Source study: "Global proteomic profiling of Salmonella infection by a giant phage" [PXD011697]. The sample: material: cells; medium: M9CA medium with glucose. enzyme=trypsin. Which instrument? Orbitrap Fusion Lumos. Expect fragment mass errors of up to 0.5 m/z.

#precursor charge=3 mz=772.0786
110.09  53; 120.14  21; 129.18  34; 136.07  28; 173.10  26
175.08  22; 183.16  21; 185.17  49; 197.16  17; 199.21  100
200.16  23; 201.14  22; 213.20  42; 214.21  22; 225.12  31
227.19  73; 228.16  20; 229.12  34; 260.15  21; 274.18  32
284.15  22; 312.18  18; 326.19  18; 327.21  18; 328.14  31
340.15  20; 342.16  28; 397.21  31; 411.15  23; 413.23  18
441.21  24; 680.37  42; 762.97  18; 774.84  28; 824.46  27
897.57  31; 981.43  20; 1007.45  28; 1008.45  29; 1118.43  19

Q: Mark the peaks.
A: 260.15 (y2), 397.21 (y3), 680.37 (y5), 981.43 (y8), 1118.43 (y9), 774.84 (y12^2), 824.46 (y13^2), 227.19 (b2), 326.19 (b3), 129.18 (y1-H2O), 199.21 (a2), 110.09 (Imm-H)

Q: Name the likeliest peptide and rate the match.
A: LLVNNIVWEDHGLMPWHLK
ID confidence: 99%
Other possibilities: n/a

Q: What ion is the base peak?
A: The m/z 199.21 peak is a2, meaning the first 2 residues (LL), charge 1+, minus CO.

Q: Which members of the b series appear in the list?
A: b2 and b3.